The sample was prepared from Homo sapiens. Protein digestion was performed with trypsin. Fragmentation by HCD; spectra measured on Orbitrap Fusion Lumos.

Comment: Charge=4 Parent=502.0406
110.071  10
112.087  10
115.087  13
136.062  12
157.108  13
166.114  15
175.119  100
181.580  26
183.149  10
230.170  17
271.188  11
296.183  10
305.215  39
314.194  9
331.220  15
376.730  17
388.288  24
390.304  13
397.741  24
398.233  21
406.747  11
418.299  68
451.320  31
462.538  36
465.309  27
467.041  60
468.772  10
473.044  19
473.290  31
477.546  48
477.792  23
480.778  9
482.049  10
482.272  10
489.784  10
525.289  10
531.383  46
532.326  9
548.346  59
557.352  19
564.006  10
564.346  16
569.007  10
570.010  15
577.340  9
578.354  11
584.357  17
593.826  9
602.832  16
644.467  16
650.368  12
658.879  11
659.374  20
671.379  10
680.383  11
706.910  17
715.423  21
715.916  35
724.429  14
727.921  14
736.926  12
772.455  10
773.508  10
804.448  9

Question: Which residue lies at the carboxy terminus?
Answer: R, that is, arginine.

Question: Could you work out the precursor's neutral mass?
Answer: 2004.133 Da, i.e. (m/z − 1.00728) × 4.

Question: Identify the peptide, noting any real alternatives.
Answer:
  [TMTpro]-LLLERPS[Phospho]PIRDRR (0.99)

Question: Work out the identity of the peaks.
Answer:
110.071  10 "?"
112.087  10 "imm R-NH3"
115.087  13 "?"
136.062  12 "?"
157.108  13 "y1-H2O"
166.114  15 "y2 2+"
175.119  100 "y1"
181.580  26 "?"
183.149  10 "?"
230.170  17 "?"
271.188  11 "?"
296.183  10 "?"
305.215  39 "cleaved tag"
314.194  9 "y2-NH3"
331.220  15 "y2"
376.730  17 "?"
388.288  24 "?"
390.304  13 "a1"
397.741  24 "y6-H2O 2+"
398.233  21 "y6-NH3 2+"
406.747  11 "y6 2+"
418.299  68 "b1"
451.320  31 "?"
462.538  36 "?"
465.309  27 "b5 2+"
467.041  60 "?"
468.772  10 "?"
473.044  19 "?"
473.290  31 "?"
477.546  48 "precursor-H3PO4 4+"
477.792  23 "precursor-H3PO4 4+ iso1"
480.778  9 "?"
482.049  10 "?"
482.272  10 "int PIRD"
489.784  10 "y8-H3PO4 2+"
525.289  10 "?"
531.383  46 "b2"
532.326  9 "?"
548.346  59 "b7-H3PO4 2+"
557.352  19 "?"
564.006  10 "?"
564.346  16 "?"
569.007  10 "?"
570.010  15 "?"
577.340  9 "?"
578.354  11 "?"
584.357  17 "?"
593.826  9 "?"
602.832  16 "?"
644.467  16 "b3"
650.368  12 "?"
658.879  11 "?"
659.374  20 "?"
671.379  10 "?"
680.383  11 "?"
706.910  17 "?"
715.423  21 "?"
715.916  35 "?"
724.429  14 "?"
727.921  14 "?"
736.926  12 "?"
772.455  10 "?"
773.508  10 "b4"
804.448  9 "?"

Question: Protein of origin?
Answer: RNA-binding protein 15 (RBM15, Q96T37), residues 694 to 706.

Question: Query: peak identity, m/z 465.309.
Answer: The signal at m/z 465.309 is annotated b5 2+: the first 5 residues (LLLER), charge 2+.